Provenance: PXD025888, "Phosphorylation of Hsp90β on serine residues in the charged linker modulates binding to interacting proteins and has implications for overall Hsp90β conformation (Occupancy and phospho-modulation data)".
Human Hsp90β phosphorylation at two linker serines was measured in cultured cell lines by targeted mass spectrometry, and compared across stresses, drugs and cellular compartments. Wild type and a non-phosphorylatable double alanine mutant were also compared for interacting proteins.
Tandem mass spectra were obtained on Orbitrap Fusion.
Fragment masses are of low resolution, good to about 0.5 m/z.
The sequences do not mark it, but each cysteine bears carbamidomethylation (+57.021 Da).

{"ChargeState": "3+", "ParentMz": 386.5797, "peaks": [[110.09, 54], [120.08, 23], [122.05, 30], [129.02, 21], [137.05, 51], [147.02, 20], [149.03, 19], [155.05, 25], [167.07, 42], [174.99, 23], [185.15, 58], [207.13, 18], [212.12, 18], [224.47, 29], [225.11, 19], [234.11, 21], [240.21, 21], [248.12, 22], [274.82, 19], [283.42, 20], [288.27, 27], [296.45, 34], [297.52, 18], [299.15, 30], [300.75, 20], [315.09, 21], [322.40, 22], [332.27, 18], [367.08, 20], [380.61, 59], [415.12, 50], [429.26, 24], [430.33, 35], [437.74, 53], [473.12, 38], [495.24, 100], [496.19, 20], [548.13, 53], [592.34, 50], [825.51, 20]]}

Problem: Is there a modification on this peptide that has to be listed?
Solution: Yes. Modification(s): a heavy SILAC label on R1, a heavy SILAC label on R2, a heavy SILAC label on K4 and a heavy SILAC label on R9.

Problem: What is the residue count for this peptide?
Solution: Its length is 9 residues.

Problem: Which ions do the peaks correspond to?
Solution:
- y_4, 495.24
- y_1, 185.15
- b_7++, 437.74
- y_5, 592.34
- y_1-H2O or b_2++, 167.07
- b_3, 430.33
- y_5++, 296.45
- y_4++, 248.12
- y_7, 825.51
- y_4 M+1, 496.19
- b_4-H2O++, 274.82
- b_5++, 332.27

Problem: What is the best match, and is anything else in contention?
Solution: R[Label:13C(6)15N(4)]R[Label:13C(6)15N(4)]PK[Label:13C(6)15N(2)]PPNVR[Label:13C(6)15N(4)]
Confidence: 99%
Lower-ranked matches: n/a

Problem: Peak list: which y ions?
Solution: y1, y4, y5 and y7.

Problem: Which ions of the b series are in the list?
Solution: b3, b5 and b7.

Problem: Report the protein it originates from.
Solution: Cilia- and flagella-associated protein 97 (CFAP97, Q9P2B7), residues 520 to 528.